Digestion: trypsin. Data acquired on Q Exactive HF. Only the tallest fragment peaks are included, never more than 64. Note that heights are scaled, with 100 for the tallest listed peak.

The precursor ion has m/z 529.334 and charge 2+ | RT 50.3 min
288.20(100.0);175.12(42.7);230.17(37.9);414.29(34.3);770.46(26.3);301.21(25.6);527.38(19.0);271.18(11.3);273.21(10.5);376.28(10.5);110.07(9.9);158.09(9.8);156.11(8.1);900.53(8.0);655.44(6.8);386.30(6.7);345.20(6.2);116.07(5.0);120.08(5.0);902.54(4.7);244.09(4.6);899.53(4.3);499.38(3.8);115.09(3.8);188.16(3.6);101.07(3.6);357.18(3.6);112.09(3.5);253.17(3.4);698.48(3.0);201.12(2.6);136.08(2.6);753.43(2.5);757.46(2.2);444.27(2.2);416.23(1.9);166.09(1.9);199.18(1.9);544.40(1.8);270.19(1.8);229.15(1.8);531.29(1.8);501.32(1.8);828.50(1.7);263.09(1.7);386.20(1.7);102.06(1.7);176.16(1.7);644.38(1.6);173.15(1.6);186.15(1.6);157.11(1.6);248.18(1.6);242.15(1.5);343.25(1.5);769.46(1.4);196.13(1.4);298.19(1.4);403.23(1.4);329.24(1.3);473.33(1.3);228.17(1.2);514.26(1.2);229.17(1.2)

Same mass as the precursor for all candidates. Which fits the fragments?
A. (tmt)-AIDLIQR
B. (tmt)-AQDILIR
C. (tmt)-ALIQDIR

C, that is, (tmt)-ALIQDIR. b and y ions with a match: 5 for A, 5 for B and 11 for C.

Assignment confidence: strong, 85%
Other candidates: (tmt)-ALLQDLR [very weak, 15%]
Fragment annotation for the first candidate: 101.07 [imm. Q]; 112.09 [imm. R-NH3]; 157.11 [y1-H2O]; 158.09 [y1-NH3]; 175.12 [y1]; 230.17 [whole tag]; 242.15 [int IQ]; 244.09 [int QD]; 270.19 [y2-H2O]; 271.18 [y2-NH3]; 273.21 [a1]; 288.20 [y2]; 301.21 [b1]; 357.18 [int IQD]; 386.20 [y3-NH3]; 386.30 [a2]; 403.23 [y3]; 414.29 [b2]; 499.38 [a3]; 514.26 [y4-NH3]; 527.38 [b3]; 531.29 [y4]; 644.38 [y5]; 655.44 [b4]; 753.43 [b5-NH3]; 757.46 [y6]; 770.46 [b5]